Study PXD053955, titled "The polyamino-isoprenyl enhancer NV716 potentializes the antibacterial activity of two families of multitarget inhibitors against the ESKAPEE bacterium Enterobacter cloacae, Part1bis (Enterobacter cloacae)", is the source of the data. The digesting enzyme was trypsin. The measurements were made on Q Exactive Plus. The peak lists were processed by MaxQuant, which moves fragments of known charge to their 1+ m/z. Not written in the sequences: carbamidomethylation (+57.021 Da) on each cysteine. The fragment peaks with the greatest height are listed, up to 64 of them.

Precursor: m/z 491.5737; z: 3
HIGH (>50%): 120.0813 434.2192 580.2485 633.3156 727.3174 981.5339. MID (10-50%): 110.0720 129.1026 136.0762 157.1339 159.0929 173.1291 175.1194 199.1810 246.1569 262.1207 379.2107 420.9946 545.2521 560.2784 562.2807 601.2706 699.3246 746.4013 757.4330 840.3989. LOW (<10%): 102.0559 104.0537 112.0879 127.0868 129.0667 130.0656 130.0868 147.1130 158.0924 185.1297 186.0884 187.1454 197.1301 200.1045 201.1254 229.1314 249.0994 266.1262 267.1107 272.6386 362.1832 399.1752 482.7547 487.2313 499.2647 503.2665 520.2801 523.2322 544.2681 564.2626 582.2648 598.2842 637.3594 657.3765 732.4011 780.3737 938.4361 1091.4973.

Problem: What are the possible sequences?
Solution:
* HEQGAGFIAQGMAR (0.99)

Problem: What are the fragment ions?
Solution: 102.0559 imm. E; 104.0537 imm. M; 110.0720 imm. H; 112.0879 imm. R-NH3; 120.0813 imm. F; 129.0667 internal GA; 157.1339 internal IA-CO; 158.0924 y1-NH3; 175.1194 y1; 185.1297 internal IA; 186.0884 internal QG; 200.1045 internal AQ; 229.1314 y2-NH3; 246.1569 y2; 249.0994 b2-H2O; 262.1207 b5²⁺; 267.1107 b2; 434.2192 y4; 523.2322 b5; 545.2521 y5-NH3; 562.2807 y5; 580.2485 b6; 633.3156 y6; 699.3246 a7; 727.3174 b7; 746.4013 y7; 840.3989 b8

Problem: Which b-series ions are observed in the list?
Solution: b2, b5, b6, b7 and b8.

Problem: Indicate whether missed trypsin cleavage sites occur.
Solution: No missed sites.

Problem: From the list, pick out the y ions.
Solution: y1, y2, y4, y5, y6 and y7.

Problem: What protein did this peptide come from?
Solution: Acetolactate synthase (ilvB, A0A144QRA5), residues 59 to 72 (not unique: other genes encoding it, 8).